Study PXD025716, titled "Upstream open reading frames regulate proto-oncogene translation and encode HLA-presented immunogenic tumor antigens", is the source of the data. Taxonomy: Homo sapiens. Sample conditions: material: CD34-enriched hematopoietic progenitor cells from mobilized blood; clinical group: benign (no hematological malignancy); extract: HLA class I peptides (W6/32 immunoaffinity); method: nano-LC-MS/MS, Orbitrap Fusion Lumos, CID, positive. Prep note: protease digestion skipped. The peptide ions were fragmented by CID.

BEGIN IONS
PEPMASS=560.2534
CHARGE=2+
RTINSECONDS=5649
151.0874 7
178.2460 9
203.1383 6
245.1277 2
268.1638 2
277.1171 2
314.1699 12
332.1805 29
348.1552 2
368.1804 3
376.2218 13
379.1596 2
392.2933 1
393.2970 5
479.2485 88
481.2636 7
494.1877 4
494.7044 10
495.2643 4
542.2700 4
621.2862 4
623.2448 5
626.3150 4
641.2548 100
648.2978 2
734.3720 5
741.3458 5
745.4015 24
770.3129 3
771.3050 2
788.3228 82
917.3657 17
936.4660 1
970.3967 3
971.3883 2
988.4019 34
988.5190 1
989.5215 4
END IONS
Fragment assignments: 203.1383: y2 +AI; 332.1805: y3 +E; 479.2485: y4 +F; 626.3150: y5 +F; 741.3458: y6 +D; 379.1596: b3 +SYQ; 494.1877: b4 +D; 641.2548: b5 +F; 788.3228: b6 +F; 917.3657: b7 +E; 988.4019: b8 +A; 314.1699: y3-H2O; 623.2448: b5-H2O; 770.3129: b6-H2O; 970.3967: b8-H2O; 277.1171: internal-FE; 348.1552: internal-FEA
ID: SYQDFFEAI, probability 99%
Intensity explained: 78%
Backbone bonds with an ion: 6 of 8
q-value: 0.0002
Protein match: Cyclic AMP-dependent transcription factor ATF-6 alpha (ATF6, P18850)
Protein's organism: Homo sapiens
Order not shown by the fragments: S1-Q3